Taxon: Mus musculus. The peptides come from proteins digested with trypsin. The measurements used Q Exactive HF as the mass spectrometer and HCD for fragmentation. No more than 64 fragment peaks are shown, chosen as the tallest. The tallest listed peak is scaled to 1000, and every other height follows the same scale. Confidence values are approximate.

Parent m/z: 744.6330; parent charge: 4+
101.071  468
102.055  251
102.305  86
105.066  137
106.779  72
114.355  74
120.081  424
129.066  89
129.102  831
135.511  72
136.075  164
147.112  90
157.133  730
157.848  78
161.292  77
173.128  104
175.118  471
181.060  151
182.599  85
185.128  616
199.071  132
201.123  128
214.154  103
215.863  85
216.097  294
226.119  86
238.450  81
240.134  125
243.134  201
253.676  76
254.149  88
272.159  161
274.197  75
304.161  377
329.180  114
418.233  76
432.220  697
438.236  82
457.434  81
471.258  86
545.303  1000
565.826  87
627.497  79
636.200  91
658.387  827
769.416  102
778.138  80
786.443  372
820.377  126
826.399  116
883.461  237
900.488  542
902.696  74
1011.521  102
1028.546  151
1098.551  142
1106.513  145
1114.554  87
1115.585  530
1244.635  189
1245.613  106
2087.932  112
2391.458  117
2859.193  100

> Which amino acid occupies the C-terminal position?
R = arginine.

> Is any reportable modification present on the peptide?
The answer is no.

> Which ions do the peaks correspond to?
imm. Q	101.071
imm. E	102.055
imm. F	120.081
a2	157.133
int(SL-CO)	173.128
y1	175.118
b2	185.128
int(SL)	201.123
int(SQ)	216.097
int(LE)	243.134
b3-H2O	254.149
b3	272.159
y2	304.161
int(LSQ)	329.180
y3	432.220
y4	545.303
y5	658.387
y6-NH3	769.416
y6	786.443
b8	820.377
y7-NH3	883.461
y7	900.488
y8-NH3	1011.521
y8	1028.546
y9-NH3	1098.551
b11-H2O	1114.554
y9	1115.585

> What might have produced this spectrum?
LASSEGFQKPSASLSQLESQNQLLQER [almost certain, 99%]

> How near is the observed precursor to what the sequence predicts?
Expected m/z 744.6322; deviation +1.1 ppm.